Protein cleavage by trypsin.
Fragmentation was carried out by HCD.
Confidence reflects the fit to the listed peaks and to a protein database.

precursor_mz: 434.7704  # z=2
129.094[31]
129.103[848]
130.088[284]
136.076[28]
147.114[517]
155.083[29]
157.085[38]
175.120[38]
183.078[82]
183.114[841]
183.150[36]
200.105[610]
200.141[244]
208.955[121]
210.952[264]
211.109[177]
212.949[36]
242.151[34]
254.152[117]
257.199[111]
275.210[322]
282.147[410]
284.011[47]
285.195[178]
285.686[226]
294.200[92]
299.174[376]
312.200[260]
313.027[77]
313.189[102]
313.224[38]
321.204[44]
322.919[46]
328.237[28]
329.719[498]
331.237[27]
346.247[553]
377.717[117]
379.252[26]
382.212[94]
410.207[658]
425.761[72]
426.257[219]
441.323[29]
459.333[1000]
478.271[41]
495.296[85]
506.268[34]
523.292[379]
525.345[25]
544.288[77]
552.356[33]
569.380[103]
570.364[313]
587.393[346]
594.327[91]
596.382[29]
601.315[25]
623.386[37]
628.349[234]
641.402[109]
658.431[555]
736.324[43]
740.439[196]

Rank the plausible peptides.
[Gln->pyro-Glu]-QVAQLAKK
Estimated probability: 99%

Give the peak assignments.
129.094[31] ?
129.103[848] y_1-H2O
130.088[284] y_1-NH3
136.076[28] ?
147.114[517] y_1
155.083[29] ?
157.085[38] ?
175.120[38] ?
183.078[82] ?
183.114[841] a_2
183.150[36] ?
200.105[610] AQ internal
200.141[244] AK internal
208.955[121] ?
210.952[264] ?
211.109[177] b_2
212.949[36] ?
242.151[34] QL internal
254.152[117] a_3
257.199[111] y_2-H2O
275.210[322] y_2
282.147[410] b_3
284.011[47] ?
285.195[178] ?
285.686[226] y_5-NH3++
294.200[92] y_5++
299.174[376] VAQ internal
312.200[260] ?
313.027[77] ?
313.189[102] AQL internal
313.224[38] LAK internal
321.204[44] y_6-NH3++
322.919[46] ?
328.237[28] y_3-H2O
329.719[498] y_6++
331.237[27] ?
346.247[553] y_3
377.717[117] ?
379.252[26] y_7++
382.212[94] a_4
410.207[658] b_4
425.761[72] p-H2O++
426.257[219] p-NH3++
441.323[29] y_4-H2O
459.333[1000] y_4
478.271[41] ?
495.296[85] a_5
506.268[34] b_5-NH3
523.292[379] b_5
525.345[25] ?
544.288[77] ?
552.356[33] ?
569.380[103] ?
570.364[313] y_5-NH3
587.393[346] y_5
594.327[91] b_6
596.382[29] ?
601.315[25] ?
623.386[37] ?
628.349[234] ?
641.402[109] y_6-NH3
658.431[555] y_6
736.324[43] ?
740.439[196] ?